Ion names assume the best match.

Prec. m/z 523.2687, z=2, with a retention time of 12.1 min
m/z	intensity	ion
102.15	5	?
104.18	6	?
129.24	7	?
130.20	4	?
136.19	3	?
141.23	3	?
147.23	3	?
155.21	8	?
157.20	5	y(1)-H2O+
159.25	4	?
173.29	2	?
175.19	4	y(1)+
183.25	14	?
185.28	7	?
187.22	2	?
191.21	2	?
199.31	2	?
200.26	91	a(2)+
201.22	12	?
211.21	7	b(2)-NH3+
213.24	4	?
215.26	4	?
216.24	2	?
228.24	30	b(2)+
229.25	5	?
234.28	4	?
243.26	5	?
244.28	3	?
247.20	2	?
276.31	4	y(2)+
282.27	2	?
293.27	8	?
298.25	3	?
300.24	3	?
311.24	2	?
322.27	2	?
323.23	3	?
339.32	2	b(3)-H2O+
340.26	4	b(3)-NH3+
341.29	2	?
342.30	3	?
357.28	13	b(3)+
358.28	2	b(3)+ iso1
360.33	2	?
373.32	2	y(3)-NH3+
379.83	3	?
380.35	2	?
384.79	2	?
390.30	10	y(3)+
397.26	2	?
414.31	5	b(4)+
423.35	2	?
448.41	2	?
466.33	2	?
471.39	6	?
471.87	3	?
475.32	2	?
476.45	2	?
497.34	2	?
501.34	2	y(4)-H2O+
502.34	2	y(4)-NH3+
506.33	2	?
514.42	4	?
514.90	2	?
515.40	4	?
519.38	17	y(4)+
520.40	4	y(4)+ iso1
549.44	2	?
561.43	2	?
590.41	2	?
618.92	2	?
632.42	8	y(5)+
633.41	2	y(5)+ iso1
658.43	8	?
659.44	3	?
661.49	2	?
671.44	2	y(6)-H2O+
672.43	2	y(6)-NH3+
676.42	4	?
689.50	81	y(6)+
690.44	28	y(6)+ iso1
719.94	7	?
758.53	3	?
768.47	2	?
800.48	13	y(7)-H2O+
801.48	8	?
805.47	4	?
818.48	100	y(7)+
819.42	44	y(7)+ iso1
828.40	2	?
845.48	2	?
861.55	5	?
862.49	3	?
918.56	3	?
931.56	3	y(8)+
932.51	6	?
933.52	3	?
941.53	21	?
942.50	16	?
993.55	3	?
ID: NLEGLENTR (very strong)
Modified residues: none; Elemental formula: C42H72N14O17; Theoretical neutral mass: 1044.5200 Da; Explained intensity: 62%; Source protein: Short-chain dehydrogenase/reductase SDR (Nmar_0634, A9A3A1); Taxon: Nitrosopumilus maritimus; Observed mass: 1044.523 Da

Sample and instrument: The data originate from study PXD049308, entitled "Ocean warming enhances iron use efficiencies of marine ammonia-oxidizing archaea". The origin of the sample is Nitrosopumilus maritimus SCM1. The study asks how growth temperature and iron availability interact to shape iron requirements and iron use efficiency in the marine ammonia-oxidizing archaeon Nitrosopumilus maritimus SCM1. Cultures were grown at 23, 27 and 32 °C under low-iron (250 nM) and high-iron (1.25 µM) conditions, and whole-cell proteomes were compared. The sample: strain: SCM1; material: whole cells; medium: trace metal clean medium with 1 mM ammonia. The enzyme used for digestion was trypsin. Acquired on Orbitrap Fusion. Fragment tolerance: 0.5 m/z.